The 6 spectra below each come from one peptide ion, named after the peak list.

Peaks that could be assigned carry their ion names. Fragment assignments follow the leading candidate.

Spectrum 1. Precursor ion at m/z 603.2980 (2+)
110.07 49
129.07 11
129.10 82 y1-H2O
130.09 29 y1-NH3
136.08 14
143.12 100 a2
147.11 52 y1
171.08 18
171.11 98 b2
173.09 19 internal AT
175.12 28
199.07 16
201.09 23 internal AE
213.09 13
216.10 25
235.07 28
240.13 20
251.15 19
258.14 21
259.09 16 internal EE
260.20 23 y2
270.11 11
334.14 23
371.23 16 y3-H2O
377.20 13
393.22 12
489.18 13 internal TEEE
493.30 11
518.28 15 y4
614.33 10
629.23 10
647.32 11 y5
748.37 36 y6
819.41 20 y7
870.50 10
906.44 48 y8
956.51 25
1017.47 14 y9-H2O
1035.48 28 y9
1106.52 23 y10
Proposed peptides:
1. VAESATEEEIK (prob. 0.99)
Mods: none | Elemental formula: C50H84N12O22 | Cleavages seen: 9 of 10 | Precursor neutral mass: 1204.581 Da

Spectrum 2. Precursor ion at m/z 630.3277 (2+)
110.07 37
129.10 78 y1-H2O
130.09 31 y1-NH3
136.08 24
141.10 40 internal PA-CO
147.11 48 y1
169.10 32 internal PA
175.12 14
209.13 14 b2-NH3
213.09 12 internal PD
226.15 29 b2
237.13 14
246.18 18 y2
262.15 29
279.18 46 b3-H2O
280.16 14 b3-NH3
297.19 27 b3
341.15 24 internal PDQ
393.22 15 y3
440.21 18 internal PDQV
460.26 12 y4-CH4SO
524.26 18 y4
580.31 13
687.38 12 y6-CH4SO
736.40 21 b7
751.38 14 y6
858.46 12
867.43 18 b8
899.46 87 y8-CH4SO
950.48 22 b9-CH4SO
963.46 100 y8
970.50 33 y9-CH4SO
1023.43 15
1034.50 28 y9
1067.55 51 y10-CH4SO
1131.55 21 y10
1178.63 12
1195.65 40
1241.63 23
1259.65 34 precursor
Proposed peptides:
1. KPAPDQVMM(ox)VK (prob. 0.98)
Mods: oxidation on M9 | Elemental formula: C54H94N14O16S2 | Cleavages seen: 8 of 10 | Precursor neutral mass: 1258.641 Da

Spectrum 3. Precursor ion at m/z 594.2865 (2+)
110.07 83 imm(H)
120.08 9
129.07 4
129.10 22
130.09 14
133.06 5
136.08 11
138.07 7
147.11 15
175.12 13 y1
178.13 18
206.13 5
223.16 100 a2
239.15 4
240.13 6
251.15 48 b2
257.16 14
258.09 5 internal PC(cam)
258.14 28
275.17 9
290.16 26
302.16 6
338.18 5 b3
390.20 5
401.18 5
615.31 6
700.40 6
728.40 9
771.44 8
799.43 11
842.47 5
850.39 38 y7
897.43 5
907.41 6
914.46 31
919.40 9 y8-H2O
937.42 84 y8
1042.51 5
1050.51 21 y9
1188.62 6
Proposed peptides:
1. HISPC(cam)VTMSR (prob. 0.90)
Mods: carbamidomethylation on C5 | Elemental formula: C48H82N16O15S2 | Cleavages seen: 4 of 9 | Precursor neutral mass: 1186.558 Da

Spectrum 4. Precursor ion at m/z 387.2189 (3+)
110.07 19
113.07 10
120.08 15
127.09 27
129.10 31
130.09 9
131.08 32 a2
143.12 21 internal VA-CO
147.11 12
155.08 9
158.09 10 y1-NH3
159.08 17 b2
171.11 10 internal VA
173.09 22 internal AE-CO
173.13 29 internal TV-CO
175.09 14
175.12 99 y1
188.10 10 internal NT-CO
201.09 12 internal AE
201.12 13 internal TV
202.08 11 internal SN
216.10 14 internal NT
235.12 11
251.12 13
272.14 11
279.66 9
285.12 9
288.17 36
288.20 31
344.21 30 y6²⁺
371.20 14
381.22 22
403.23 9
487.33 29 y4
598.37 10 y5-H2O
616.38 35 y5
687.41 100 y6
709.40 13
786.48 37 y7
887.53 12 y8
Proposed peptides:
1. ASNTVAEALKR (prob. 0.99)
Mods: none | Elemental formula: C48H86N16O17 | Cleavages seen: 7 of 10 | Precursor neutral mass: 1158.635 Da

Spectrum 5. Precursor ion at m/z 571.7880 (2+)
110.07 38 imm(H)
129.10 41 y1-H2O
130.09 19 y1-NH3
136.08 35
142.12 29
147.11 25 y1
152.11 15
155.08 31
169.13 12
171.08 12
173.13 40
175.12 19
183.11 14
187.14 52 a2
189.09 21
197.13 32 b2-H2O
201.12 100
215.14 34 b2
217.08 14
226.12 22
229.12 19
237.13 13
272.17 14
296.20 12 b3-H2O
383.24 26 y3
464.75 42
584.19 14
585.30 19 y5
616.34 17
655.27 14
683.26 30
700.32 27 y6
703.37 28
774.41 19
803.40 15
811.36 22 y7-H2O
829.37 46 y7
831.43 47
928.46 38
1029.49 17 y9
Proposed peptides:
1. LTVEDSDHVK (prob. 0.99)
Mods: none | Elemental formula: C48H79N13O19 | Cleavages seen: 7 of 9 | Precursor neutral mass: 1141.561 Da

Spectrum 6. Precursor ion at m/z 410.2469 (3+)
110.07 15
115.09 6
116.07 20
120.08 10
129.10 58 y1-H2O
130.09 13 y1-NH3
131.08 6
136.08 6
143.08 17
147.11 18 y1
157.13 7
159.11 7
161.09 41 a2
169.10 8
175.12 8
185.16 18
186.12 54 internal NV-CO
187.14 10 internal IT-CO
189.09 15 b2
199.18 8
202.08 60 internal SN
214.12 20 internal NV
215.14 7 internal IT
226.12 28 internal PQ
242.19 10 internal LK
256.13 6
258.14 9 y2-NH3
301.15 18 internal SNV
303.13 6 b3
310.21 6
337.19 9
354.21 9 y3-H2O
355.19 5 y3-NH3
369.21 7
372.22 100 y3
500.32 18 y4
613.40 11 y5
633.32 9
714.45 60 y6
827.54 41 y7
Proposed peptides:
1. TSNVITLKPQK (prob. 0.99)
Mods: none | Elemental formula: C54H97N15O17 | Cleavages seen: 8 of 10 | Precursor neutral mass: 1227.719 Da

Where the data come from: Organisms in this study: Spodoptera frugiperda and Trichoplusia ni. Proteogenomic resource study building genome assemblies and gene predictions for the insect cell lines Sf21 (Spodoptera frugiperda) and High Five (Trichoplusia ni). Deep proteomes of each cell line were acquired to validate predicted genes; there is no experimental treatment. Proteins were subjected to digestion with trypsin. Processing: isotope clusters collapsed and converted to charge 1; other peaks left as measured.